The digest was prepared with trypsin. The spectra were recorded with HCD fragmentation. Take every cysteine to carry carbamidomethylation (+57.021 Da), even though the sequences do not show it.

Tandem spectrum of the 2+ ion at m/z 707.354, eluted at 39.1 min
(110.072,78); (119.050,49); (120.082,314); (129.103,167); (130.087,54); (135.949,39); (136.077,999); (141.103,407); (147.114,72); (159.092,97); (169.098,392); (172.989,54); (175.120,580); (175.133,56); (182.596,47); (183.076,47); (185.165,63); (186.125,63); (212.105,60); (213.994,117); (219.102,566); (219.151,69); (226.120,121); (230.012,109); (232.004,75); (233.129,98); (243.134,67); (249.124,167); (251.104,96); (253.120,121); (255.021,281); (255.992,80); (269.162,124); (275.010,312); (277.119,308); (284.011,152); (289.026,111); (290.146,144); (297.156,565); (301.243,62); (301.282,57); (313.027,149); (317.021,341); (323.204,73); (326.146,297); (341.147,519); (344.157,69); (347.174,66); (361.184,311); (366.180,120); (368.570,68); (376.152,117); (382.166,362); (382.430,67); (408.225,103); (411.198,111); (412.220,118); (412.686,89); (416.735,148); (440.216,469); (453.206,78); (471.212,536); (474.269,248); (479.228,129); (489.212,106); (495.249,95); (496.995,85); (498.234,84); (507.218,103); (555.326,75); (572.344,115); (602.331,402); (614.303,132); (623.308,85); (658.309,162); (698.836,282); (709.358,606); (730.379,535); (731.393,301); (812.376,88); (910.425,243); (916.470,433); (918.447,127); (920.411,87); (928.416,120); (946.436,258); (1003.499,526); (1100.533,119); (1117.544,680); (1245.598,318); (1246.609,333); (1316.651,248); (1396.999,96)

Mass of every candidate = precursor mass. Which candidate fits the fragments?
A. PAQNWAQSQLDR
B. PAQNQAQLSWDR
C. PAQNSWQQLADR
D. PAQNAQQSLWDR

PAQNSWQQLADR, candidate C.

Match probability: 99%
Fragment ions: 141.103 = a(2)+, 159.092 = W immonium, 169.098 = b(2)+, 175.120 = y(1)+, 269.162 = a(3)+, 290.146 = y(2)+, 297.156 = b(3)+, 344.157 = y(3)-NH3+, 361.184 = y(3)+, 411.198 = b(4)+, 474.269 = y(4)+, 498.234 = b(5)+, 602.331 = y(5)+, 614.303 = y(10)-H2O++, 623.308 = y(10)++, 698.836 = p-NH3++, 730.379 = y(6)+, 812.376 = b(7)+, 916.470 = y(7)+, 1003.499 = y(8)+, 1100.533 = y(9)-NH3+, 1117.544 = y(9)+, 1245.598 = y(10)+, 1246.609 = y(10)+ M+1, 1316.651 = y(11)+